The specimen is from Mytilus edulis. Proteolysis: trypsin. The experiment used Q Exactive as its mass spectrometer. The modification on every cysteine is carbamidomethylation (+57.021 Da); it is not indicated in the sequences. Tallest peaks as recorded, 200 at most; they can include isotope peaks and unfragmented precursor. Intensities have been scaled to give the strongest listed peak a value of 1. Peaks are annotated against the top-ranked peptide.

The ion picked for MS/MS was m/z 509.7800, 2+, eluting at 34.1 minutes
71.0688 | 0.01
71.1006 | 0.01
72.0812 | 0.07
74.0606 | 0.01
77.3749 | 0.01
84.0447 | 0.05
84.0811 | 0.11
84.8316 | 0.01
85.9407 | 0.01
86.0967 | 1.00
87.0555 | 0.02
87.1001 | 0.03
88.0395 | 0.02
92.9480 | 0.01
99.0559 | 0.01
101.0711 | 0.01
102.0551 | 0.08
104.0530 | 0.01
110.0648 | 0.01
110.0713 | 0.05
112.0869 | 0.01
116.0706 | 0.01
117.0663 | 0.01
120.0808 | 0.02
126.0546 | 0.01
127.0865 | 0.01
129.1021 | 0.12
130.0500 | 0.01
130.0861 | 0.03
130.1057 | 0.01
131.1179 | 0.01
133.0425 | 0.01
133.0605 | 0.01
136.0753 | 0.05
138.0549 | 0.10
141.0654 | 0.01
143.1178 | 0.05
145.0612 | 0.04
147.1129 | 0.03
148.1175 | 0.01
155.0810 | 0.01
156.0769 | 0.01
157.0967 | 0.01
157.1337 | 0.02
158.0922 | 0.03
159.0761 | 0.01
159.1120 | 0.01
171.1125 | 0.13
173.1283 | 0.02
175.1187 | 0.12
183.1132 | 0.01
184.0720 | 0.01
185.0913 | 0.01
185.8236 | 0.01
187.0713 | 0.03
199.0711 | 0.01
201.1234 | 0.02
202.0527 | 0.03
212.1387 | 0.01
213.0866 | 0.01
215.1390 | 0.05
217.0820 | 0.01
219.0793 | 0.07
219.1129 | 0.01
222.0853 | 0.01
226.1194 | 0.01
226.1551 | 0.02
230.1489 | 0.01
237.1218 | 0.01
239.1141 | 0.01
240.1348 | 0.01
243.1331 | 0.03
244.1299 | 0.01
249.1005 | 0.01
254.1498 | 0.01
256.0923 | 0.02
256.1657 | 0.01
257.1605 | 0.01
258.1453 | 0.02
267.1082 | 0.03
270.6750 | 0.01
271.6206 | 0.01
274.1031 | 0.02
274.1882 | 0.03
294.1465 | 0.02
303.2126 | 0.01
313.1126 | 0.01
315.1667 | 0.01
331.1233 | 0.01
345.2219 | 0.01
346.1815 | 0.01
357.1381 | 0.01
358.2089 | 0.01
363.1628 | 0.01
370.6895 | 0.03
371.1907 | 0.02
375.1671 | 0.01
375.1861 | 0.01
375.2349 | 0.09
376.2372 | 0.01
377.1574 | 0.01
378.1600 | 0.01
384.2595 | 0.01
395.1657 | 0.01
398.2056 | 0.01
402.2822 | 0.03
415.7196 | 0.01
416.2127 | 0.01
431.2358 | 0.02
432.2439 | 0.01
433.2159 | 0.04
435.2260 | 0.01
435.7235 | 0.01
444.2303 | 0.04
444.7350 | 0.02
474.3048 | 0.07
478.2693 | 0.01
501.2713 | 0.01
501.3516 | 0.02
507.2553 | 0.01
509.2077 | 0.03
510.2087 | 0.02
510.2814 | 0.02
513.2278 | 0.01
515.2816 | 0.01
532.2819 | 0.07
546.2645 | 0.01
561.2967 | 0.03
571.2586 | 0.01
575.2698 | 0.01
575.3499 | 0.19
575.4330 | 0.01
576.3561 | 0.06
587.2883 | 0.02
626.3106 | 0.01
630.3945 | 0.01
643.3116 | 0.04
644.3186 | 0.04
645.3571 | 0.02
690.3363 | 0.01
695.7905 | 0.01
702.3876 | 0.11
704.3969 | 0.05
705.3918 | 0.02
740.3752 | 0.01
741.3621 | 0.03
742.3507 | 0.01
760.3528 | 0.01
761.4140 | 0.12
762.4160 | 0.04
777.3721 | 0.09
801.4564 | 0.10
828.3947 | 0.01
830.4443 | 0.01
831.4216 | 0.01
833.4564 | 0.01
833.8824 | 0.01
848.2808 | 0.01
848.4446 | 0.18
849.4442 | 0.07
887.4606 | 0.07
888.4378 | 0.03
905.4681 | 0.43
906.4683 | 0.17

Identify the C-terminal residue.
Arginine, symbol R.

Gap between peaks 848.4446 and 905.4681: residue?
Gap: 57.0235 | Match: glycine (G) | Residue mass: 57.0215

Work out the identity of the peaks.
175.12: y1 +R
274.19: y2 +V
375.23: y3 +T
474.30: y4 +V
575.35: y5 +T
704.40: y6 +E
761.41: y7 +G
848.44: y8 +S
905.47: y9 +G
171.11: b2 +IG
258.15: b3 +S
315.17: b4 +G
158.09: y1-NH3
257.16: y2-NH3
358.21: y3-NH3
830.44: y8-H2O
831.42: y8-NH3
415.72: y8-H2O++
416.21: y8-NH3++
887.46: y9-H2O
888.44: y9-NH3
444.23: y9-H2O++
240.13: b3-H2O
626.31: b7-H2O
143.12: a2
230.15: a3
501.27: precursor-NH3++
117.07: internal-GS-CO
145.06: internal-GS
159.08: internal-GE-CO
173.13: internal-TV-CO
183.11: internal-TV-H2O
187.07: internal-GE
201.12: internal-TV
256.09: internal-SGE-H2O
274.10: internal-SGE
331.12: internal-GSGE
72.08: immonium V
74.06: immonium T
84.04: immonium E-H2O
86.10: immonium L/I
102.06: immonium E
112.09: immonium R-NH3
87.10: immonium L/I iso1
376.24: y3 iso1
444.74: y9-H2O++ iso1
576.36: y5 iso1
762.42: y7 iso1
849.44: y8 iso1
906.47: y9 iso1

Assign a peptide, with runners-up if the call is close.
IGSGETVTVR
ID confidence: 99%
Other candidates: n/a
Further peaks fit a co-eluting peptide: AM[+15.9949]VGIVSGGGR, 2+, precursor 510.27. Ions: b2 219.08, y4 346.18, b4 375.17, y5 433.22, y6 532.28, y8 702.39, y9 801.46